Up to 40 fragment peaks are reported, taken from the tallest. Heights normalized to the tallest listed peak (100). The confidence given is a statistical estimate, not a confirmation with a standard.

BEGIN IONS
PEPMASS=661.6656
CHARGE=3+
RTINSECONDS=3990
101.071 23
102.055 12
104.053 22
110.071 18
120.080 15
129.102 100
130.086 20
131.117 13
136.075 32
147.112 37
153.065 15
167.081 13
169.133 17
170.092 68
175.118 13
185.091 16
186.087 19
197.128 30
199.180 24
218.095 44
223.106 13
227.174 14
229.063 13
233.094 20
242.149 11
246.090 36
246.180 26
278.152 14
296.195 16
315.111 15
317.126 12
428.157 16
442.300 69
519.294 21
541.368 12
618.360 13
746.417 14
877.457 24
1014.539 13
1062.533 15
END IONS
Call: NMSYQGFTKDNGVVPVVK, 90%
Mods: none; Calculated mass: 1981.9931 Da; Mass error: -9.2 ppm; Bond coverage: 5 of 17; Protein match: Leucine--tRNA ligase, cytoplasmic (LARS1, Q9P2J5); Location: 333-350; Precursor neutral mass: 1981.975 Da
Fragment assignments: 147.112 [y1] | 246.180 [y2] | 442.300 [y4] | 541.368 [y5] | 246.090 [b2] | 129.102 [y1-H2O] | 130.086 [y1-NH3] | 229.063 [b2-NH3] | 315.111 [b3-H2O] | 218.095 [a2] | 296.195 [internal VVP] | 101.071 [Imm-Q] | 104.053 [Imm-M] | 120.080 [Imm-F] | 136.075 [Imm-Y]

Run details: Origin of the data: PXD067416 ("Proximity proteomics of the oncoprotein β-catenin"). The specimen is from Homo sapiens. Experimental condition: strain: HEK293T; material: cells, streptavidin pull-down of biotinylated proteins; treatment: biotin; dose: 500 µM biotin; time: 3 h biotin labelling; medium: DMEM with 10% fetal bovine serum. Digestion of the proteins employed trypsin. Setup: LTQ Orbitrap Velos, HCD.